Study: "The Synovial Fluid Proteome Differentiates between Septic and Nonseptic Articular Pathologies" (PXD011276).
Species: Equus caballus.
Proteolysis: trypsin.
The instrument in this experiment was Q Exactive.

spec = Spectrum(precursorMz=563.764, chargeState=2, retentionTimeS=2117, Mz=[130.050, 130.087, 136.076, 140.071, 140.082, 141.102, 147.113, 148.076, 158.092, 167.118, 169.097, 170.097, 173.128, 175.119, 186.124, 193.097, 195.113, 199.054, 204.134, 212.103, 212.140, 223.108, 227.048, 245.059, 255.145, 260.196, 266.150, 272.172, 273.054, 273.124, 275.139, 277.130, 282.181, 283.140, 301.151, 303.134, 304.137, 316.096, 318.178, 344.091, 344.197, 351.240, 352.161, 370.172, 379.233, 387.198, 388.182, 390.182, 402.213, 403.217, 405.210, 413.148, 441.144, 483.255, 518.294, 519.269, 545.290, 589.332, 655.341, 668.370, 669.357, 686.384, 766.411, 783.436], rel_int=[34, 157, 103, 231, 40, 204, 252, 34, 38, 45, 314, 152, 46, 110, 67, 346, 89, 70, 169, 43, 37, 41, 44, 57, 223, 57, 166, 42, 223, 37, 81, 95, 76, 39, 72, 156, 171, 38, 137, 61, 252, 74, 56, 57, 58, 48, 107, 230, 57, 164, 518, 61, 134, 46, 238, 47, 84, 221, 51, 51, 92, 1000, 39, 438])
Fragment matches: 147.11 = y1 +K, 204.13 = y2 +G, 318.18 = y3 +N, 405.21 = y4 +S, 518.29 = y5 +I, 589.33 = y6 +A, 686.38 = y7 +P, 783.44 = y8 +P, 273.05 = b2 +C[+39.9949]E, 344.09 = b3 +A, 441.14 = b4 +P, 130.09 = y1-NH3, 186.12 = y2-H2O, 301.15 = y3-NH3, 387.20 = y4-H2O, 388.18 = y4-NH3, 668.37 = y7-H2O, 669.36 = y7-NH3, 766.41 = y8-NH3, 483.26 = y10-H2O++, 245.06 = a2, 316.10 = a3, 413.15 = a4, 141.10 = internal AP-CO, 167.12 = internal PP-CO, 169.10 = internal AP, 195.11 = internal PP, 266.15 = internal APP, 282.18 = internal PAI, 379.23 = internal PPAI
Suggested sequence: C[+39.9949]EAPPAISNGK, probability 75%